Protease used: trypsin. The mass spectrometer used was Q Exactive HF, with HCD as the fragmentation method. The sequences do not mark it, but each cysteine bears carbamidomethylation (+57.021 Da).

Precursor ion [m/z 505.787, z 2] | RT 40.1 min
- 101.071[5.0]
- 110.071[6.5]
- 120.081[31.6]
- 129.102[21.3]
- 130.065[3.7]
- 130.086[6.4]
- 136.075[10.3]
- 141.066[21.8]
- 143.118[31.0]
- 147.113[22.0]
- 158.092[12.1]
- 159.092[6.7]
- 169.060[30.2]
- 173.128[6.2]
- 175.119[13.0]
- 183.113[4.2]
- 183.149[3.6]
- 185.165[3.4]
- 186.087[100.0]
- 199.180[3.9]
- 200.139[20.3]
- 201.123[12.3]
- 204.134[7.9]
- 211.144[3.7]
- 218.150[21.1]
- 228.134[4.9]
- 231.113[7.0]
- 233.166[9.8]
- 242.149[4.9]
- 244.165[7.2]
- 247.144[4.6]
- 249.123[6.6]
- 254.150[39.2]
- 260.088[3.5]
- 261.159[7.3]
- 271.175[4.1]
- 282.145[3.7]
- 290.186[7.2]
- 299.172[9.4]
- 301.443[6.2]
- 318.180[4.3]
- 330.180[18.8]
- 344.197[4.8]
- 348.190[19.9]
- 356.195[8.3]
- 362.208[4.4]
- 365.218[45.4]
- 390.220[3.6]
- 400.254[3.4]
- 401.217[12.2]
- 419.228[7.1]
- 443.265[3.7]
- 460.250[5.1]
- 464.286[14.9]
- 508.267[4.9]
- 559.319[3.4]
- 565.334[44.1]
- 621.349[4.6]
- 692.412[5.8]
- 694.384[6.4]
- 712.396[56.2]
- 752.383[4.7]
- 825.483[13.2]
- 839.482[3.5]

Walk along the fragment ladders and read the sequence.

The precursor at m/z 505.787 with charge 2+ has a neutral mass of 1009.559 Da.

In the y series, reading runs from the C-terminus and begins at water plus a proton (19.018):
y1 147.113: +128.095 = K
y2 218.150: +71.037 = A
y3 365.218: +147.068 = F
y4 464.286: +99.068 = V
y5 565.334: +101.048 = T
y6 712.396: +147.062 = F
y7 825.483: +113.087 = L/I
Interval from the last y ion to the full peptide (MH+): 185.08 = possibly A + N, or G + Q (order not shown)

b ladder from the N-terminus, baseline proton = 1.007:
b2 186.087: +185.080 = possibly A + N, or G + Q (order not shown)
b3 299.172: +113.085 = L/I

The steps fix <gap 185.080>LFTVFAK, where a mass stands for residues that they leave open. Any L could be I.

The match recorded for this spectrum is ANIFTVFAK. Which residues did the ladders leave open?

AN accounts for the 185.080 gap (calc. 185.080).
Total: 1009.560 Da calculated, 1009.559 Da from the precursor.

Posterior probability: 99%
Fragment matches: 147.113 = y1 | 218.150 = y2 | 365.218 = y3 | 464.286 = y4 | 565.334 = y5 | 712.396 = y6 | 825.483 = y7 | 186.087 = b2 | 299.172 = b3 | 129.102 = y1-H2O | 130.086 = y1-NH3 | 200.139 = y2-H2O | 201.123 = y2-NH3 | 348.190 = y3-NH3 | 694.384 = y6-H2O | 169.060 = b2-NH3 | 282.145 = b3-NH3 | 158.092 = a2 | 271.175 = a3 | 228.134 = NI internal | 231.113 = FT-H2O internal | 233.166 = IF-CO internal | 247.144 = VF internal | 249.123 = FT internal | 261.159 = IF internal | 318.180 = VFA internal | 344.197 = IFT-H2O internal | 362.208 = IFT internal | 419.228 = TVFA internal | 120.081 = Imm-F